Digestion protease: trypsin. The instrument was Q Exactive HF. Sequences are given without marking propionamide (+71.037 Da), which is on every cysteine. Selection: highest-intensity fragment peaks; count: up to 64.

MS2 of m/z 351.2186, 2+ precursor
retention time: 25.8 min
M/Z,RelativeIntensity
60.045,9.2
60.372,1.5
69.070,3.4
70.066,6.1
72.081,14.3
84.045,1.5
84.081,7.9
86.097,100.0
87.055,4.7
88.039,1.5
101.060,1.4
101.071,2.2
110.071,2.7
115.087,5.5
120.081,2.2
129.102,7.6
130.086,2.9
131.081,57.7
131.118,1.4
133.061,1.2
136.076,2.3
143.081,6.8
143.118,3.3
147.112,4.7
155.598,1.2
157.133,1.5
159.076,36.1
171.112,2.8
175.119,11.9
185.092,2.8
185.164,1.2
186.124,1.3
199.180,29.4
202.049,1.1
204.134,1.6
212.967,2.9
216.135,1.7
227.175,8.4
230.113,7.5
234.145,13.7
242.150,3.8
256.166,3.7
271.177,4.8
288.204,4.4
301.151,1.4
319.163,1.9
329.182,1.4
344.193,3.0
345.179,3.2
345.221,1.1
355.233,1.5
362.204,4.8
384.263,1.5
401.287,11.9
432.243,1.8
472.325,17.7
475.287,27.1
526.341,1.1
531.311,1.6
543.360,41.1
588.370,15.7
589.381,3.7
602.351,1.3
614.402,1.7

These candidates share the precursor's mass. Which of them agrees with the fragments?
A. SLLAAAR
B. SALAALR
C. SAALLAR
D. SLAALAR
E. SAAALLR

Candidate E.

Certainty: near certain
Explained peaks: 60.05 a1 | 86.10 L/I immonium | 115.09 int AA-CO | 131.08 a2 | 143.08 int AA | 159.08 b2 | 175.12 y1 | 199.18 int LL-CO | 227.18 int LL | 230.11 b3 | 256.17 int AAL | 271.18 y2-NH3 | 288.20 y2 | 301.15 b4 | 384.26 y3-NH3 | 401.29 y3 | 472.33 y4 | 543.36 y5 | 614.40 y6